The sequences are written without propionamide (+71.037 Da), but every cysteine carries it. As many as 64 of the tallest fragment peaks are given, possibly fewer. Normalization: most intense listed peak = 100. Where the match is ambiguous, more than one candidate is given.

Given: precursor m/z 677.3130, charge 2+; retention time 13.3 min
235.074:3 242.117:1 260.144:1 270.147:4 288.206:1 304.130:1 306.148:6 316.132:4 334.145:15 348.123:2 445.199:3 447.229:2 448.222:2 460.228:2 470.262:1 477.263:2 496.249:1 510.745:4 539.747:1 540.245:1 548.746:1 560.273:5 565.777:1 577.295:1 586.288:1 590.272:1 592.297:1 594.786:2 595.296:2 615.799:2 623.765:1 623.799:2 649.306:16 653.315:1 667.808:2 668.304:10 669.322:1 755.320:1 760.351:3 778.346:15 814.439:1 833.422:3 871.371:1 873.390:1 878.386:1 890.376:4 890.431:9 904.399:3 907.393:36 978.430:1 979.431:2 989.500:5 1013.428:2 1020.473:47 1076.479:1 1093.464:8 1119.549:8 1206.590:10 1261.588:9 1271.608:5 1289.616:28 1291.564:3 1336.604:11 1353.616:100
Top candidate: M[Oxidation]SVIEEGDCKR (secure, 99%)
Elemental formula: C53H92N16O21S2; Share of listed intensity explained: 70%; Backbone bonds with an ion: 8 of 10; Protein match: Glycogen phosphorylase, brain form (PYGB, P11216); Protein positions: 429-439; Species: Homo sapiens; Neutral mass: 1352.611 Da; Stretches of unproven order: C9-R11
Assigned peaks: 235.074 is b2, 270.147 is b3-CH4SO, 306.148 is a3, 316.132 is b3-H2O, 334.145 is b3, 445.199 is y7-H2O^2, 447.229 is b4, 460.228 is y3-NH3, 477.263 is y3, 510.745 is y8^2, 560.273 is y9^2, 592.297 is y4, 594.786 is y10-H2O^2, 649.306 is y5, 668.304 is precursor-H2O^2, 760.351 is y6-H2O, 778.346 is y6, 890.376 is y7-NH3, 907.393 is y7, 1020.473 is y8, 1119.549 is y9, 1206.590 is y10, 1353.616 is precursor

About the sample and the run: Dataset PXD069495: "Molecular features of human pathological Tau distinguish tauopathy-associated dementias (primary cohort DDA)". Organism(s): Homo sapiens. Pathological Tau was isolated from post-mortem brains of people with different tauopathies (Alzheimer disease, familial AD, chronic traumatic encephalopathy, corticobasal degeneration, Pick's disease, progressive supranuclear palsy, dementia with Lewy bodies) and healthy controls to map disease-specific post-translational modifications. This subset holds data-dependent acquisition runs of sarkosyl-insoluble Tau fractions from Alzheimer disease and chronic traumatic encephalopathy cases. Enzyme used for proteolysis: trypsin. Run on timsTOF Pro.